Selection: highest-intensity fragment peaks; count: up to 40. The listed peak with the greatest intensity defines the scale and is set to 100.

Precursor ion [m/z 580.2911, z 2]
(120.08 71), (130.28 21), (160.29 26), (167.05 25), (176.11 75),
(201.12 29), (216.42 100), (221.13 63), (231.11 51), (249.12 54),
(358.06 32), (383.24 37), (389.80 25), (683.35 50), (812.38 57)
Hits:
1) FTVENGEHVK	0.90
PTMs: none; Elemental formula: C51H78N14O17; Mass error: +0.6 ppm; Share of listed intensity explained: 58%; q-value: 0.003; Protein match: Acetyl-CoA carboxylase (CUT6, A0A9P8NP38); Location: 707-716; Organism: Aspergillus fumigatus; Neutral mass: 1158.568 Da
Assignments: {"120.08": "imm. F", "221.13": "a2", "812.38": "y7", "249.12": "b2", "231.11": "b2-H2O", "683.35": "y6", "383.24": "y3", "201.12": "int(TV)"}

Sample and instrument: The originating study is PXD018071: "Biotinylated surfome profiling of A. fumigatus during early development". Sample from Aspergillus fumigatus CEA10. Sample details: strain: CEA10; extract: SDS buffer extract. Protein digestion was performed with trypsin. Instrument of acquisition: Q Exactive HF.